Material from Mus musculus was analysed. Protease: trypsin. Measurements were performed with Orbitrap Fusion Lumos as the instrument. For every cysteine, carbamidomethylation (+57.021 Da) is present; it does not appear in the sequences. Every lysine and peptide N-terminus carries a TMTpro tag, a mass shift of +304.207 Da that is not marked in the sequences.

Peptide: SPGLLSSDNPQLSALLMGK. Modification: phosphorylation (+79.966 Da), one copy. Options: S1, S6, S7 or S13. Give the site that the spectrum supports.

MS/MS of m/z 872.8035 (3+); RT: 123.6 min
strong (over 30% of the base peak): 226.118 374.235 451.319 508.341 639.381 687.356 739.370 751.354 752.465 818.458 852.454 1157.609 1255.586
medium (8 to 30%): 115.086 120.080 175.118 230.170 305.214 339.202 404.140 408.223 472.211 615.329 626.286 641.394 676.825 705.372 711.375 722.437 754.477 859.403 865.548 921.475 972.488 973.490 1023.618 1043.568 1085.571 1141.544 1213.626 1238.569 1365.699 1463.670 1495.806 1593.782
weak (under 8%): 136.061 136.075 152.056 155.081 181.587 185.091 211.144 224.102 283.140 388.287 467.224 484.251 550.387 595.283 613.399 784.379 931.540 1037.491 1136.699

On the basis of b1+ at 472.211, b4+ at 739.370 and b5+ at 852.454, the site that fits is S1, not S6. S1 accounts for b1+ at 472.211, b4+ at 739.370 and b5+ at 852.454, which S7 cannot do. Modification at S1 explains b4+ at 739.370, b5+ at 852.454 and b9+ at 1255.586; modification at S13 does not. The site is S1, that is, S[+79.9663]PGLLSSDNPQLSALLMGK.

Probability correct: 0.99
Ion assignments: 508.34 = y2+ | 1255.59 = b9+ | 639.38 = y3+ | 226.12 = int PQ | 852.45 = b5+ | 752.47 = y4+ | 451.32 = y1+ | 1157.61 = b9-H3PO4+ | 739.37 = b4+ | 754.48 = b5-H3PO4+ | 1593.78 = b12+ | 339.20 = int PQL | 641.39 = b4-H3PO4+ | 1463.67 = b11-NH3+ | 921.48 = b6-H2O+ | 305.21 = tag ion | 865.55 = y5+ | 1238.57 = b9-NH3+ | 711.38 = a4+ | 1141.54 = b8+ | 1495.81 = b12-H3PO4+ | 472.21 = b1+ | 626.29 = b3+ | 404.14 = int SSDN | 1043.57 = b8-H3PO4+ | 1023.62 = y7+ | 155.08 = int PG | 1136.70 = y8+